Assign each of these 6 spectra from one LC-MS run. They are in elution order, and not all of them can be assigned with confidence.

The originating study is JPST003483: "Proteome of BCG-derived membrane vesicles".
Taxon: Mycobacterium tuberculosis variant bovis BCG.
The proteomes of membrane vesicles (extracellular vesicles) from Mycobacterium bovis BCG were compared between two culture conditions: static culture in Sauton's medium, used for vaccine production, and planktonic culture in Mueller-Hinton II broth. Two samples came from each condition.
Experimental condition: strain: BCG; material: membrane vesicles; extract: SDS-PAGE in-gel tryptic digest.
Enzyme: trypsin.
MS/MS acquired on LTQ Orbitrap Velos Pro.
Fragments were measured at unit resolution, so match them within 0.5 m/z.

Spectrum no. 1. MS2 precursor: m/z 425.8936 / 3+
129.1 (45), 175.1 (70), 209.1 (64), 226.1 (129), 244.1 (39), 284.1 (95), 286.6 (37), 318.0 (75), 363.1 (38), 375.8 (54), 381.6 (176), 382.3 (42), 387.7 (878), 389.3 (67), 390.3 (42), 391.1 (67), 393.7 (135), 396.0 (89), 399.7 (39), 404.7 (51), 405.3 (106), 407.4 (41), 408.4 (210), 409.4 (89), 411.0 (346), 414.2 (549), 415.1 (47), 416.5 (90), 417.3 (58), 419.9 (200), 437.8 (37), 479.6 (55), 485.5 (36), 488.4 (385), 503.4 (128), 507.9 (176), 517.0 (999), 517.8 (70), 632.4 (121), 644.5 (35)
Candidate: DKGTGK[Carbamidomethyl]ENTIR (prob. 0.80)
Measured neutral mass: 1274.659 Da
Matched peaks: y1 at 175.1, b2-H2O at 226.1, b2 at 244.1, b3-NH3 at 284.1, b7++ or y10+++ at 387.7, y3 at 389.3, y7++ at 437.8, y8++ at 488.4, y4 at 503.4, y9-H2O++ at 507.9, y9++ at 517.0, y5 at 632.4, b6 at 644.5

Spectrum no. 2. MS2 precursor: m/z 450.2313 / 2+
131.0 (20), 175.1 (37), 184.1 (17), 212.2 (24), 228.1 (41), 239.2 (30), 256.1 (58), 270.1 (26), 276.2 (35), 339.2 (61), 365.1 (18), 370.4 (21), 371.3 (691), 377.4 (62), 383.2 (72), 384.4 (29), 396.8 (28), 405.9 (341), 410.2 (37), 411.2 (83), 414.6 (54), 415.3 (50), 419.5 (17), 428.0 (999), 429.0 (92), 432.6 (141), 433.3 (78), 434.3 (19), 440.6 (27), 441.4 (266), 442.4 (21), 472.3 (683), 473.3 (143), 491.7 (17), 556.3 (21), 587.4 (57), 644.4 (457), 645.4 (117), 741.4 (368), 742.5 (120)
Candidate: unidentified
Measured neutral mass: 898.448 Da

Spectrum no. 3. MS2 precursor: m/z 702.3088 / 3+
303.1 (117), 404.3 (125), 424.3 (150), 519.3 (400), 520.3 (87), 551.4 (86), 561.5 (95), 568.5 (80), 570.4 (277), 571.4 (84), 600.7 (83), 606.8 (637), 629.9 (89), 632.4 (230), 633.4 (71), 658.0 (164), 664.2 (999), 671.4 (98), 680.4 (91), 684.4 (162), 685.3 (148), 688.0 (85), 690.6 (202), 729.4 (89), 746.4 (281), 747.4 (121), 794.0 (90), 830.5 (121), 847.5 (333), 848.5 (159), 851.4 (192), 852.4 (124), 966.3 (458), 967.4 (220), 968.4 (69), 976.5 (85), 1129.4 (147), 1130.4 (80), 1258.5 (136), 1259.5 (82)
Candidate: N[Deamidated]GDDREYDYETNIDTKR (prob. 0.55)
Measured neutral mass: 2103.905 Da
Matched peaks: y2 at 303.1, y3 at 404.3, y7++ at 424.3, y4 at 519.3, y4 isotope at 520.3, y9-H2O++ at 561.5, y13+++ at 568.5, y9++ at 570.4, y14+++ at 606.8, b10++ at 629.9, y5 at 632.4, y5 isotope at 633.4, y16+++ at 664.2, b11++ at 680.4, y6-NH3 at 729.4, y6 at 746.4, y6 isotope at 747.4, b13++ at 794.0, y7-NH3 at 830.5, y7 at 847.5, y7 isotope at 848.5, b7 or b14++ at 851.4, b8 at 966.3, b8 isotope at 967.4, y8 at 976.5, b9 at 1129.4, b9 isotope at 1130.4, b10 at 1258.5, b10 isotope at 1259.5

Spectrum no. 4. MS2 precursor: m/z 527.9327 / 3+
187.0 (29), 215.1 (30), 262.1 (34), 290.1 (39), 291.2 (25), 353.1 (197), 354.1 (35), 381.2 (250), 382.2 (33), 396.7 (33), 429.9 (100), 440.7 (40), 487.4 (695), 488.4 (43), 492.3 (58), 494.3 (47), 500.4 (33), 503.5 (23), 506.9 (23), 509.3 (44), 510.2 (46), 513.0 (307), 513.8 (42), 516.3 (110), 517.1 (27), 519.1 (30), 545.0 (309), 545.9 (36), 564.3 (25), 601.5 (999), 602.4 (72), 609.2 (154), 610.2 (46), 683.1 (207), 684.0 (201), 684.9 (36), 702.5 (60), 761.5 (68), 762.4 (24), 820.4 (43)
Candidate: [Carbamidomethyl]-C[Carbamidomethyl]YLDDRPIFLGR (prob. 0.90)
Bond coverage: 7 of 11 | Measured neutral mass: 1580.776 Da
Matched peaks: y2-NH3 at 215.1, a2 at 353.1, b2 at 381.2, b2 isotope at 382.2, y7++ at 429.9, b6++ at 440.7, y8++ at 487.4, y4 at 492.3, b3 at 494.3, y9++ at 545.0, y10++ at 601.5, b4 at 609.2, b4 isotope at 610.2, y11++ at 683.1, y6 at 702.5

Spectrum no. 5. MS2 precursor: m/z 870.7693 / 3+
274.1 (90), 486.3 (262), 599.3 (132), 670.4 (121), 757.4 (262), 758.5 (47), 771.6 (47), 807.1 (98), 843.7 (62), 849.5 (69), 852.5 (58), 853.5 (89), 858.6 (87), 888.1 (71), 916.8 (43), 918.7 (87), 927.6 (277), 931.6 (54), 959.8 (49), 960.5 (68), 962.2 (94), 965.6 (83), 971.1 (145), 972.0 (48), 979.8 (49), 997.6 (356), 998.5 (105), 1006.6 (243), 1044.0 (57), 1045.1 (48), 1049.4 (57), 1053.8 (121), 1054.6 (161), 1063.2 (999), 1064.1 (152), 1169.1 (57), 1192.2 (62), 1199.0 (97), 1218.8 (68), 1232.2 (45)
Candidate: N[Deamidated]GDTQVAQVHGGSAAFAQLSAIPDVR (prob. 0.70); NGDTQ[Deamidated]VAQVHGGSAAFAQLSAIPDVR (prob. 0.05)
Measured neutral mass: 2609.286 Da
Matched peaks under the best match: y2 at 274.1, y4 at 486.3, y5 at 599.3, y6 at 670.4, y7 at 757.4, y7 isotope at 758.5, b17++ at 807.1, y8-H2O at 852.5, y8-NH3 at 853.5, b19-H2O++ at 918.7, b19++ at 927.6, b20-H2O++ or y19++ at 962.2, b20++ at 971.1, b21-H2O++ at 997.6, b21++ at 1006.6, b22++ at 1063.2, b24++ at 1169.1, b25++ at 1218.8

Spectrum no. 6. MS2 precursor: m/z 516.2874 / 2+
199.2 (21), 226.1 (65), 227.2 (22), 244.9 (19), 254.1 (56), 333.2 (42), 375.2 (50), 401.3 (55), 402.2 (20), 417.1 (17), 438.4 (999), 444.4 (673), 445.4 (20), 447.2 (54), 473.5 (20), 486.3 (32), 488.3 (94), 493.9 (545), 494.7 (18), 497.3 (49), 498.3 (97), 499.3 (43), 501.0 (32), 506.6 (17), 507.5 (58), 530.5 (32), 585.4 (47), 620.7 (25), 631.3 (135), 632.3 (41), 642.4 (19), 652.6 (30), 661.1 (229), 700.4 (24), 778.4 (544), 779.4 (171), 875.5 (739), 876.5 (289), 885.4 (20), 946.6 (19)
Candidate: [Carbamidomethyl]-VPFLANWK (prob. 0.80)
Measured neutral mass: 1030.560 Da
Matched peaks: a2 at 226.1, b2 at 254.1, y2 at 333.2, b3 at 401.3, b3 isotope at 402.2, y7++ at 438.4, y3 at 447.2, a4 at 486.3, b5 at 585.4, y5 at 631.3, y5 isotope at 632.3, y6 at 778.4, y6 isotope at 779.4, y7 at 875.5, y7 isotope at 876.5, b7 at 885.4